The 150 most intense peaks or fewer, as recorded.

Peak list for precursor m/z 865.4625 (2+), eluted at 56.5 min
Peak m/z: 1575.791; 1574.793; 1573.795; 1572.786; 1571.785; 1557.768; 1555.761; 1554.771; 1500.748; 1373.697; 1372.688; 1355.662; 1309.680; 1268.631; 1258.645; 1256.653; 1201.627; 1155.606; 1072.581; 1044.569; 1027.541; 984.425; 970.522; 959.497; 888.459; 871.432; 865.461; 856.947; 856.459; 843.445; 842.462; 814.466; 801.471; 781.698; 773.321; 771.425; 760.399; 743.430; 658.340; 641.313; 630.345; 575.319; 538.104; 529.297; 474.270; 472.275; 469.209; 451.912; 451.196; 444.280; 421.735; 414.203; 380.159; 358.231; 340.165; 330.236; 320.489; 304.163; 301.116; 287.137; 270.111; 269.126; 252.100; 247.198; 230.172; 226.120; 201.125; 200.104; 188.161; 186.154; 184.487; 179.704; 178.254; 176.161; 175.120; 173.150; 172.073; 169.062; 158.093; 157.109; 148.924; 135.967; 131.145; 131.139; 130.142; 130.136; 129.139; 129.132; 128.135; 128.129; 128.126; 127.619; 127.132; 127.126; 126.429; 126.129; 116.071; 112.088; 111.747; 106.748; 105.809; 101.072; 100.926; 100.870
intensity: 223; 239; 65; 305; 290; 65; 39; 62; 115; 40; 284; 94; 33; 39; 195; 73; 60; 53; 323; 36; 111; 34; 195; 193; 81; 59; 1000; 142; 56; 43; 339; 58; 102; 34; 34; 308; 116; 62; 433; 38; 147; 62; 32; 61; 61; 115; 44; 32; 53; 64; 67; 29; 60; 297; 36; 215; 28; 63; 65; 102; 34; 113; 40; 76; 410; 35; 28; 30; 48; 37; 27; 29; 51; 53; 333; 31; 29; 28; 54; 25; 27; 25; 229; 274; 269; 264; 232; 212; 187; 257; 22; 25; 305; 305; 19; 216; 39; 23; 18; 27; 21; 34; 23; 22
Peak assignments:
- precursor++, 865.461
- b4, 658.340
- cleaved tag, 230.172
- b6, 842.462
- y1, 175.120
- y10, 1072.581
- b5, 771.425
- reporter ion, 127.126
- reporter ion, 127.132
- b1, 358.231
- y13, 1372.688
- reporter ion, 131.139
- reporter ion, 130.142
- reporter ion, 130.136
- reporter ion, 128.129
- reporter ion, 129.139
- reporter ion, 131.145
- reporter ion, 126.129
- a1, 330.236
- reporter ion, 129.132
- b7, 970.522
- y12, 1258.645
- y9, 959.497
- reporter ion, 128.135
- a4, 630.345
- precursor-NH3++, 856.947
- y7, 760.399
- b2, 472.275
- b8, 1027.541
- y2-NH3, 287.137
- y13-NH3, 1355.662
- y8, 888.459
- b10, 1256.653
- int(NGE), 301.116
- a2, 444.280
- y2, 304.163
- y5, 575.319
- a5, 743.430
- b3, 529.297
- y4, 474.270
- y11, 1201.627
- y8-NH3, 871.432
- a6, 814.466
- precursor-H2O++, 856.459
- y1-NH3, 158.093
- b9, 1155.606
- y13 isotope, 1373.697
- b4-NH3, 641.313
- Q immonium, 101.072
- b11-H2O, 1309.680
- int(AQ), 200.104
- int(NG), 172.073
- int(NGEL), 414.203
- y1-H2O, 157.109
- R-NH3 immonium, 112.088
- reporter ion, 128.126
Peptide candidates:
* (+229.16)-QNGELAQGQTAVER | 0.99
Modifications: a TMT 6/10/11-plex tag on the N-terminus | Molecular formula: C68[13C]4H121N22[15N]O26 | Precursor error: +8.5 ppm | Backbone bonds with an ion: 12 of 13 | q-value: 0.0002 | Protein match: Uncharacterized protein (Dhaf_2184, B8FSK7) | Position in protein: 462-475 | Organism: Desulfitobacterium hafniense | Neutral mass: 1728.910 Da

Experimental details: organism=Desulfitobacterium hafniense DCB-2. Experimental condition: strain: DCB-2; material: cells; extract: OFF-Gel peptide fraction; fraction: 02. Enzyme used for proteolysis: trypsin. Fragmentation: HCD; instrument: Orbitrap Fusion Lumos.